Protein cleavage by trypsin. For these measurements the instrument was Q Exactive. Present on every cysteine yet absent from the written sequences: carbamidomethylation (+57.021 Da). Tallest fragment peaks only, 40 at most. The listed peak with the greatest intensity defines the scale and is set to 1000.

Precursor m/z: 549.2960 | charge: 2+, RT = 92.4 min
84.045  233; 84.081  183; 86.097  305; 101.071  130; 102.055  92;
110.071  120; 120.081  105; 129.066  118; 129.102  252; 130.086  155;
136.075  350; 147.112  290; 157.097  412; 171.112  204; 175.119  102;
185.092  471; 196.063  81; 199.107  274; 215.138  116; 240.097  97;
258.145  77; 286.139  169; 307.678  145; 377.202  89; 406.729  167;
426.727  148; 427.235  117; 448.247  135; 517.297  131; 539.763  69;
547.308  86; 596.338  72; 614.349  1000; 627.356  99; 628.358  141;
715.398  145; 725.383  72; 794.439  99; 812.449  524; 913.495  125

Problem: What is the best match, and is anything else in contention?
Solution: SPTPTPPSSVK
Conf.: very strong

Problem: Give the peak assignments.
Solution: {"y1": 147.112, "y5": 517.297, "y6": 614.349, "y6 2+": 307.678, "y7": 715.398, "y8": 812.449, "y8 2+": 406.729, "y9": 913.495, "b2": 185.092, "b3": 286.139, "y1-H2O": 129.102, "y1-NH3": 130.086, "y6-H2O": 596.338, "y8-H2O": 794.439, "y9-H2O 2+": 448.247, "a2": 157.097, "a3": 258.145, "int. PT-CO": 171.112, "int. PT": 199.107, "imm K-NH3": 84.081}

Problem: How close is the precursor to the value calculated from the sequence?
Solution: From the calculated m/z, 549.2955, an error of +0.9 ppm follows.

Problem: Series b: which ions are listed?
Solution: b2 and b3.

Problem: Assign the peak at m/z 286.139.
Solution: m/z 286.139 corresponds to b3, i.e. the first 3 residues (SPT), charge 1+.

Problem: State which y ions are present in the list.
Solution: y1, y5, y6, y7, y8 and y9.